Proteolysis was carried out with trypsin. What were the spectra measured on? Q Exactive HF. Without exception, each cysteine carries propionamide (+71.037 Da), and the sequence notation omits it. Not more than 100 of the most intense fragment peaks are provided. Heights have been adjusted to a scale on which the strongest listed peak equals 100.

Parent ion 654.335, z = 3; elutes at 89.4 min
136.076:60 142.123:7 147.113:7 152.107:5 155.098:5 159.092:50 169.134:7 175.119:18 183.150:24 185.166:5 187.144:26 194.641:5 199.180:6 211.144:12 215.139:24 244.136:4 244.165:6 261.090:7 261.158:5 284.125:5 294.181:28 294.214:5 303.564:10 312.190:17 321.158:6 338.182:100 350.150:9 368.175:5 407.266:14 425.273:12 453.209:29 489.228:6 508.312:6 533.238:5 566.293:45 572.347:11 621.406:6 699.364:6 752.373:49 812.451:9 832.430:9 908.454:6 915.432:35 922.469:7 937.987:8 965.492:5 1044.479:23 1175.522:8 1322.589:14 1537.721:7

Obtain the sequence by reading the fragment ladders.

Since the precursor at m/z 654.335 has charge 3+, its neutral mass is 1959.983 Da.

y series | from C-terminus | start H2O + H+ (19.018):
y1 175.119: +156.101 = R
y2 338.182: +163.063 = Y
y3 453.209: +115.027 = D
y4 566.293: +113.084 = L/I
y5 752.373: +186.080 = W
y6 915.432: +163.059 = Y
y7 1044.479: +129.047 = E
y8 1175.522: +131.043 = M
y9 1322.589: +147.067 = F
From the final y ion to the full peptide (MH+): 638.40 = a stretch of undetermined residues

The b series is read from the N-terminus and starts from a proton (1.007):
b2 215.139: +214.132 = possibly L/I + T
b3 312.190: +97.051 = P
b4 425.273: +113.083 = L/I

Between the cleavages of b 425.273 and y 1322.589, by the precursor mass: 214.14 = possibly L/I + T

The steps fix [gap 214.132]PL[gap 214.14]FMEYWLDYR, where a mass stands for residues that they leave open. Mass does not tell L from I, so L stands for either.

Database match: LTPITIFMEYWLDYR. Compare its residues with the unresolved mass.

LT weighs 214.132, for the gap of 214.132.
TI weighs 214.132, for the gap of 214.14.
The peptide's calculated mass is 1959.980 Da.

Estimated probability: 0.99
Fragment assignments:
338.182: y2
136.076: Imm-Y
159.092: Imm-W
752.373: y5
566.293: y4
915.432: y6
453.209: y3
294.181: b3-H2O
187.144: a2
215.139: b2
183.150: int. PI-CO
1044.479: y7
175.119: y1
312.190: b3
1322.589: y9
407.266: b4-H2O
211.144: int. PI
425.273: b4
572.347: int. PITIF
350.150: int. YW
1175.522: y8
261.090: int. ME
321.158: y2-NH3
508.312: b5-H2O
368.175: y5-NH3^2
261.158: int. IF